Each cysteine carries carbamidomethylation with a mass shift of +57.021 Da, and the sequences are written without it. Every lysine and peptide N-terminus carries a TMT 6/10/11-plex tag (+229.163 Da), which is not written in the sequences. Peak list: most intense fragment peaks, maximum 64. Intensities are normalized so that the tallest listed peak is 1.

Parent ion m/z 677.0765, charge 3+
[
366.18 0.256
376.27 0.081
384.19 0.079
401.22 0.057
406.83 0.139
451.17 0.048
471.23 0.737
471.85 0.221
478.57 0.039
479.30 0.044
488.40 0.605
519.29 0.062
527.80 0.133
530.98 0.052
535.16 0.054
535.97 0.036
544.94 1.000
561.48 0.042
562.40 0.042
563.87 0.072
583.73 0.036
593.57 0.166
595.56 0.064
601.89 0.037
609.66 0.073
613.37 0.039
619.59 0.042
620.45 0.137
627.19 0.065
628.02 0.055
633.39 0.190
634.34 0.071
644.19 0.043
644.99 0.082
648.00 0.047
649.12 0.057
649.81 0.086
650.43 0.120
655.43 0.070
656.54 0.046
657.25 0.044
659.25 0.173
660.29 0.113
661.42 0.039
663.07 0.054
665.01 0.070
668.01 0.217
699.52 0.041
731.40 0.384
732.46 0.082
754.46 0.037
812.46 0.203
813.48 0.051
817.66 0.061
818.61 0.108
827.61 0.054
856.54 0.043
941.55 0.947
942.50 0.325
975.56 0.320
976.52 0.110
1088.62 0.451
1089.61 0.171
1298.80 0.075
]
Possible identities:
  LDQLIYIPLPDE(+14.02)K, 80%
  LDQLIYIPLPD(+14.02)EK, 5%
Species: Homo sapiens
Annotated peaks, taking the likeliest candidate: y4^2 (366.18), y1 (376.27), b5^2 (406.83), y6^2 (471.23), b6-18^2 (479.30), b6^2 (488.40), y2 (519.29), y7^2 (527.80), b7^2 (544.94), b8^2 (593.57), b9^2 (649.81), b4 (699.52), y4 (731.40), y4 isotope (732.46), b5 (812.46), b5 isotope (813.48), b12-18^2 (818.61), y6 (941.55), y6 isotope (942.50), b6 (975.56), b6 isotope (976.52), b7 (1088.62), b7 isotope (1089.61), b9 (1298.80)

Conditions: Sample from Homo sapiens. Sample conditions: material: formalin-fixed paraffin-embedded tumour tissue; clinical group: soft tissue sarcoma; mixed: 10 sarcoma patient samples plus pooled reference; fraction: high-pH fraction 04. Proteins were cut into peptides with trypsin. Acquisition details: instrument Orbitrap Fusion Lumos, fragmentation CID. Expect fragment mass errors of up to 0.5 m/z.